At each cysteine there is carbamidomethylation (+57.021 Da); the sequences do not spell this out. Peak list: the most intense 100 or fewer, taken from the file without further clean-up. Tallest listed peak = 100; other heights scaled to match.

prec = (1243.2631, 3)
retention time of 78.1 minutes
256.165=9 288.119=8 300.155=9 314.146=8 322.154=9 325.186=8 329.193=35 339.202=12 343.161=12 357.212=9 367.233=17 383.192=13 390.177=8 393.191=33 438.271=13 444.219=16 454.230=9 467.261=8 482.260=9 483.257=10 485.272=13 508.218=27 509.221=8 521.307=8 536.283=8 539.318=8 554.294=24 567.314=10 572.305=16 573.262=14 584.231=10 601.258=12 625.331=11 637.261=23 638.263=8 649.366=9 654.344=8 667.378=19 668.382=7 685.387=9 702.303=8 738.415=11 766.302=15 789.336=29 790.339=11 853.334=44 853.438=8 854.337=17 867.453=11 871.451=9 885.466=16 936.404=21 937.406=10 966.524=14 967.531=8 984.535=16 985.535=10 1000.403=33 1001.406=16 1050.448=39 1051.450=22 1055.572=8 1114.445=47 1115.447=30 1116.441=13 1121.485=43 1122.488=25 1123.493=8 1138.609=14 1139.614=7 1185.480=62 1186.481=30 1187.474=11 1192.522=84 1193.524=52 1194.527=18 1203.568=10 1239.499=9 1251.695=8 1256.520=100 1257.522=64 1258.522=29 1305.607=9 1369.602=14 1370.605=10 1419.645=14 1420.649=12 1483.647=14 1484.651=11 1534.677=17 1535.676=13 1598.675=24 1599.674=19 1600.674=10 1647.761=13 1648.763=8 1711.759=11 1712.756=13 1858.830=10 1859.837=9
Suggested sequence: LAATQSIAEVATLSAEANQFLDNIAANFSEEDAM(ox)R
Reliability: 0.99
Elemental formula: C158H251N43O59S | Calculated mass: 3726.7683 Da | Explained intensity: 89% | Bond coverage: 23 of 34 | Source protein: Adenylosuccinate lyase (purB, B6EIL0) | Order taken from the database: L1-A3, A8-E9, T12-Q19, M34-R35
Annotation:
322.154  y2
393.191  y3
508.218  y4
637.261  y5
766.302  y6
853.334  y7
1000.403  y8
1114.445  y9
1185.480  y10
1256.520  y11
1369.602  y12
1483.647  y13
1598.675  y14
1711.759  y15
1858.830  y16
256.165  b3
357.212  b4
485.272  b5
572.305  b6
685.387  b7
885.466  b9
984.535  b10
1055.572  b11
329.193  y3-CH4SO
444.219  y4-CH4SO
573.262  y5-CH4SO
702.303  y6-CH4SO
789.336  y7-CH4SO
936.404  y8-CH4SO
1050.448  y9-CH4SO
1121.485  y10-CH4SO
1192.522  y11-CH4SO
1239.499  y11-NH3
1305.607  y12-CH4SO
1419.645  y13-CH4SO
1534.677  y14-CH4SO
1647.761  y15-CH4SO
339.202  b4-H2O
467.261  b5-H2O
554.294  b6-H2O
667.378  b7-H2O
738.415  b8-H2O
867.453  b9-H2O
966.524  b10-H2O
1138.609  b12-H2O
1251.695  b13-H2O
288.119  internal SAE
300.155  internal AEV
314.146  internal ANQ
343.161  internal LDN
390.177  internal NQF
509.221  y4 isotope
638.263  y5 isotope
668.382  b7-H2O isotope
790.339  y7-CH4SO isotope
854.337  y7 isotope
937.406  y8-CH4SO isotope
967.531  b10-H2O isotope
985.535  b10 isotope
1001.406  y8 isotope
1051.450  y9-CH4SO isotope
1115.447  y9 isotope
1116.441  y9 2nd isotope
1122.488  y10-CH4SO isotope
1123.493  y10-CH4SO 2nd isotope
1139.614  b12-H2O isotope
1186.481  y10 isotope
1193.524  y11-CH4SO isotope
1194.527  y11-CH4SO 2nd isotope
1257.522  y11 isotope
1258.522  y11 2nd isotope
1370.605  y12 isotope
1420.649  y13-CH4SO isotope
1484.651  y13 isotope
1535.676  y14-CH4SO isotope
1599.674  y14 isotope
1600.674  y14 2nd isotope
1648.763  y15-CH4SO isotope
1712.756  y15 isotope
1859.837  y16 isotope

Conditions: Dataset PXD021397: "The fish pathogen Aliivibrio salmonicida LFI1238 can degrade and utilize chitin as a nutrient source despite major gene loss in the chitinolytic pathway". Organism of origin: Aliivibrio salmonicida LFI1238. Recorded for this sample: strain: LFI1238; medium: minimal medium with 1% beta-chitin as sole carbon source; time: mid-exponential phase. The protein sample was treated with trypsin for digestion. Data were collected with HCD fragmentation on Q Exactive.